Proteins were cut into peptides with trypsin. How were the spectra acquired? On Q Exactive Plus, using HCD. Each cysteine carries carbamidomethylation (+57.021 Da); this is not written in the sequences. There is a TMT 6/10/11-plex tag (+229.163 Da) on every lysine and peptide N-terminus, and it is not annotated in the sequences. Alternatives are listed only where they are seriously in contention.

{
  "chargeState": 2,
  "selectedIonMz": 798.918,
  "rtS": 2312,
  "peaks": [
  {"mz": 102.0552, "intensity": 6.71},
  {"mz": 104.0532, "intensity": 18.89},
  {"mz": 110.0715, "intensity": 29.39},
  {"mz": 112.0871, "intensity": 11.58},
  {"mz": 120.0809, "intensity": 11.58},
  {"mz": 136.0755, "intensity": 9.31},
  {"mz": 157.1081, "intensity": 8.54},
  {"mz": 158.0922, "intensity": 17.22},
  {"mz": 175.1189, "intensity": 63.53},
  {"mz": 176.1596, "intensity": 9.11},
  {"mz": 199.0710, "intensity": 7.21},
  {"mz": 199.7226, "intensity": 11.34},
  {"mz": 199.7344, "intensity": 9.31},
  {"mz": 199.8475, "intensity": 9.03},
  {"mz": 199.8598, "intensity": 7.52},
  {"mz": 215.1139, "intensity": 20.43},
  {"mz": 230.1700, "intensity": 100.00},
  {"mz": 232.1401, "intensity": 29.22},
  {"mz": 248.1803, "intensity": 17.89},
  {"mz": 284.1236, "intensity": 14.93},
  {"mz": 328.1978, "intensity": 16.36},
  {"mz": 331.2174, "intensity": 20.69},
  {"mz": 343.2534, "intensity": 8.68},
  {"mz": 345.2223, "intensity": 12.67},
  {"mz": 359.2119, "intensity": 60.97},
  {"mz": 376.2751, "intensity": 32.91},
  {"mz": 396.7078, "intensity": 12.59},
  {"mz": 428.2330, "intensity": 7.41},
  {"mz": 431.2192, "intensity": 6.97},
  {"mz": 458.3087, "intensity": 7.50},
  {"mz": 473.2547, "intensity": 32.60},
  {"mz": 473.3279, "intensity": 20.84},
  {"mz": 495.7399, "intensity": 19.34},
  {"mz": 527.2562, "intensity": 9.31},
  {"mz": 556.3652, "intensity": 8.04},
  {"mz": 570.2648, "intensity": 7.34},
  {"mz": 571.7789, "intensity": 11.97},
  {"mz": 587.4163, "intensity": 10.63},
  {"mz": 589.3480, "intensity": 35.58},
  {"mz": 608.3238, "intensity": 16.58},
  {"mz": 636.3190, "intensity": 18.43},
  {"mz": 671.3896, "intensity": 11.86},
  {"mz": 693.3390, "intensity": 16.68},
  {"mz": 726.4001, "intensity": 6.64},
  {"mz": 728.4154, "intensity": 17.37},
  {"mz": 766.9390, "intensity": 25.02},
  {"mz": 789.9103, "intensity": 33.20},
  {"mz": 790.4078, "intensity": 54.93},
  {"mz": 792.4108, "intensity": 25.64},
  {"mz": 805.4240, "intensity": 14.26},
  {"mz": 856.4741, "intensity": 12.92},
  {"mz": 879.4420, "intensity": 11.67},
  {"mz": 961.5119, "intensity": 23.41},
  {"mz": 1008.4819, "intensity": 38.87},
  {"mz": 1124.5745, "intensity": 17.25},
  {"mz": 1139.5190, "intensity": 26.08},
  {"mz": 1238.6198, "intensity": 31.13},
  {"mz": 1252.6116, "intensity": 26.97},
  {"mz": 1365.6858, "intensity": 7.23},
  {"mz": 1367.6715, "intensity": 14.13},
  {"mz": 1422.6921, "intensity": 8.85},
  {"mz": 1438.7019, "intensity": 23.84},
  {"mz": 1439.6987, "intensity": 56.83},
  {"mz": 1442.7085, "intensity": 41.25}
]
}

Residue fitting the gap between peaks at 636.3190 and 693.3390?
The gap equals 57.0200 and corresponds to glycine (G), which has a residue mass of 57.0215.

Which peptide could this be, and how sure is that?
1) Q[Deamidated]NYGVSEMLIGR | very strong, 99%

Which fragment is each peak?
102.06  immonium E
104.05  immonium M
112.09  immonium R-NH3
136.08  immonium Y
157.11  y1-H2O
158.09  y1-NH3
175.12  y1
215.11  y2-NH3
230.17  cleaved tag
232.14  y2
328.20  y3-NH3
331.22  a1
345.22  y3
359.21  b1
458.31  y4
473.25  b2
589.35  y5
608.32  a3
636.32  b3
693.34  b4
789.91  prec-H2O²⁺
790.41  prec-NH3²⁺
792.41  b5
805.42  y7
879.44  b6
961.51  y9
1008.48  b7
1124.57  y10
1139.52  b8
1238.62  y11
1252.61  b9
1365.69  b10

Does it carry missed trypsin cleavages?
None were missed.